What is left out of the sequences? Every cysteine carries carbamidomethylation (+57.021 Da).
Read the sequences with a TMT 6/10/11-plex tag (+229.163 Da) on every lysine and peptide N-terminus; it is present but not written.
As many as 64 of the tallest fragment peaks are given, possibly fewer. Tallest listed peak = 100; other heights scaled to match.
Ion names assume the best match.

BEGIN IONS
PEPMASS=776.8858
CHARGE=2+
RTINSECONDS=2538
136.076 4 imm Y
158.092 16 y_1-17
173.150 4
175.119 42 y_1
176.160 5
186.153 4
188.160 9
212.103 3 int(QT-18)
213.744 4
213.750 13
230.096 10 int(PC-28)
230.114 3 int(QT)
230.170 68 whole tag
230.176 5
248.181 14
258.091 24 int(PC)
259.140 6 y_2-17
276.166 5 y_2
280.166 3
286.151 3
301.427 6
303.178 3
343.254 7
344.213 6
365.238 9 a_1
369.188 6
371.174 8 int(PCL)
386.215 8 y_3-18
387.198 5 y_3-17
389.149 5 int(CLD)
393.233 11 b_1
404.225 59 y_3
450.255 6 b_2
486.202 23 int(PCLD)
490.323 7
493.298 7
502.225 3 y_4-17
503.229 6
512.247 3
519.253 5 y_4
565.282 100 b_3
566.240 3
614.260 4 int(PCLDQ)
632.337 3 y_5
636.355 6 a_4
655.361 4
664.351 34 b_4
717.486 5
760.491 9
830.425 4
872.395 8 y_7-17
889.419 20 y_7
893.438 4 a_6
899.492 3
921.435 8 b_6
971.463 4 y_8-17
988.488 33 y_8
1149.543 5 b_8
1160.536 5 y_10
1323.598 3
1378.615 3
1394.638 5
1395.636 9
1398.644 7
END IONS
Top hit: YGDVPCLDQTR (prob. 99%)
Modified residues: only the fixed ones | Chemical formula: C63[13C]4H106N17[15N]O22S | Precursor mass error: +1.0 ppm | Matched intensity: 77% | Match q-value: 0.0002 | Source protein: Tyrosine-protein phosphatase non-receptor type 9 (Ptpn9, O35239) | Residues: 333-343 | Neutral mass: 1551.757 Da

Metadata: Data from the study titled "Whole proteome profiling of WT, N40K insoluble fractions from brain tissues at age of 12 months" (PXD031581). The origin of the sample is Mus musculus. Hippocampus extracted with RIPA; insoluble pellet in 8 M urea/2% SDS, in-gel digestion, TMT labeling, basic pH RP-HPLC into 80 fractions, 2.5 h C18 nanoLC gradient, Q Exactive HF data-dependent MS/MS. Experimental condition: run type: fraction series; material: hippocampus; time: 12 months of age; extract: RIPA-insoluble fraction (8 M urea, 2% SDS); tmt mix: wild type and N40K transgenic; fraction: 33. Proteins were digested with trypsin. Fragmentation by HCD; spectra measured on Q Exactive HF.